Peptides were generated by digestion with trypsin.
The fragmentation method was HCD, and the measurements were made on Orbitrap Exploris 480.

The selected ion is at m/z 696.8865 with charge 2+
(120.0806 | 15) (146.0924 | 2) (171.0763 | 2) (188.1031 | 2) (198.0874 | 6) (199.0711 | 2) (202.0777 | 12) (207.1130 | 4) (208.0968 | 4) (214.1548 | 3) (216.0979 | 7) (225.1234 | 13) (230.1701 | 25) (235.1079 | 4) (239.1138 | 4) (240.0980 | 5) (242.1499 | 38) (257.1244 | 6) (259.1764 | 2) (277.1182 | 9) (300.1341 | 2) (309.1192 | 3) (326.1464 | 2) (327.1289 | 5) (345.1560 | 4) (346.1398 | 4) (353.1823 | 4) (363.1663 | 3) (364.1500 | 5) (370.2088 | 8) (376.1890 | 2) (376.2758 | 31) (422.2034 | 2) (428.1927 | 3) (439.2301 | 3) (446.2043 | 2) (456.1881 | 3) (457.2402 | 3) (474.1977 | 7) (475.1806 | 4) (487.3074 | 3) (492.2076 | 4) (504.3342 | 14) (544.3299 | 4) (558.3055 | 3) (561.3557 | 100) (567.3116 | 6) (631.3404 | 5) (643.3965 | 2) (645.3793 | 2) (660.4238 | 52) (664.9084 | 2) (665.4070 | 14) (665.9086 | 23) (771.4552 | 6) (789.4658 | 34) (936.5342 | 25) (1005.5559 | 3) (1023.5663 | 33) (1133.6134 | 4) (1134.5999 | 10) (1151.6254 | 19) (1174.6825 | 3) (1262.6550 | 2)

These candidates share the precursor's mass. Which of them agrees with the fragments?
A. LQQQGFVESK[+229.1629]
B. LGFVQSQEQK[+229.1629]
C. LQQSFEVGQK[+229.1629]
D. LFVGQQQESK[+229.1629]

C, which is LQQSFEVGQK[+229.1629].

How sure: firm
Fragment assignments:
120.0806,imm(F)
188.1031,int(QS-CO)
198.0874,int(QS-H2O)
207.1130,int(SF-CO)
214.1548,a(2)+
216.0979,int(QS)
225.1234,b(2)-NH3+
230.1701,cleaved tag
235.1079,int(SF)
242.1499,b(2)+
257.1244,int(QQ)
277.1182,int(FE)
345.1560,int(QSF-H2O)
346.1398,int(SFE-H2O)
353.1823,b(3)-NH3+
363.1663,int(QSF)
364.1500,int(SFE)
370.2088,b(3)+
376.1890,int(FEV)
376.2758,y(1)+
439.2301,b(4)-H2O+
457.2402,b(4)+
487.3074,y(2)-NH3+
492.2076,int(QSFE)
504.3342,y(2)+
544.3299,y(3)-NH3+
561.3557,y(3)+
567.3116,y(8)-H2O++
631.3404,y(9)-H2O++
643.3965,y(4)-NH3+
660.4238,y(4)+
771.4552,y(5)-H2O+
789.4658,y(5)+
936.5342,y(6)+
1005.5559,y(7)-H2O+
1023.5663,y(7)+
1133.6134,y(8)-H2O+
1134.5999,y(8)-NH3+
1151.6254,y(8)+
1262.6550,y(9)-NH3+